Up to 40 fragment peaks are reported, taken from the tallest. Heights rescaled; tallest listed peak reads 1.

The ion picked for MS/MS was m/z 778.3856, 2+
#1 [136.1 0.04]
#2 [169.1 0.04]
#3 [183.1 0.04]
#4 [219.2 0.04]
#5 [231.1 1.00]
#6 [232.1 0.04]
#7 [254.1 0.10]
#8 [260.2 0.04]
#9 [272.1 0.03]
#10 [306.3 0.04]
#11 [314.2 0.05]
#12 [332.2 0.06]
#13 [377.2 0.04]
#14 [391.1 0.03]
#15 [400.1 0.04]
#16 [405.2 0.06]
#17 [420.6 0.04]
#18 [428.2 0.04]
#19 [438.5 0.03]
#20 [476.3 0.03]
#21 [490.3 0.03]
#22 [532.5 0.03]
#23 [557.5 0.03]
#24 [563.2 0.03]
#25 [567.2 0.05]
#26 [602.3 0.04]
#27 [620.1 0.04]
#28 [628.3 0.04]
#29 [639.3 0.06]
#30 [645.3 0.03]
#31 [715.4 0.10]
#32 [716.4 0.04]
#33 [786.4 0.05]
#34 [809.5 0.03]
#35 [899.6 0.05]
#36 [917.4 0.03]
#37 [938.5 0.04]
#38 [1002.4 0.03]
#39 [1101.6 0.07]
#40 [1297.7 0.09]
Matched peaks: 231.1 -> y2; 332.2 -> y3; 476.3 -> y5; 639.3 -> y6; 272.1 -> b3; 917.4 -> b10; 314.2 -> y3-H2O; 183.1 -> b2-H2O; 254.1 -> b3-H2O; 557.5 -> b6-H2O; 715.4 -> b8-H2O; 899.6 -> b10-H2O; 490.3 -> a5; 1297.7 -> a14; 136.1 -> Y immonium; 716.4 -> b8-H2O isotope
Likeliest peptide: ISAFVGGTLAYGSTPD (prob. 0.90)
Molecular formula: C70H106N16O24 | Calculated mass: 1554.7566 Da | Mass error: +0.0 ppm | Matched intensity: 65% | Protein: Cellulosome anchoring protein cohesin region (Ccel_0728, B8I7V0) | Taxon: Ruminiclostridium cellulolyticum | Measured neutral mass: 1554.757 Da | Cleavage: one end was not made by the enzyme | Residues whose order the peaks leave open: I1-A3, F4-A10, G12-S13, P15-D16

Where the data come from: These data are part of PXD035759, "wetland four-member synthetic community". The sample: organism: Ruminiclostridium cellulolyticum + Desulfovibrio vulgaris + Methanospirillum hungatei + Methanosaeta concilii; strain: H10 + Hildenborough + JF-1 + GP6; material: cells (quad-culture cell pellet); medium: modified VM medium with 10 g/L cellulose. Cleavage enzyme: trypsin. Fragment spectra were generated by HCD and measured on LTQ Orbitrap Elite. Fragment m/z values are accurate only to about 0.5.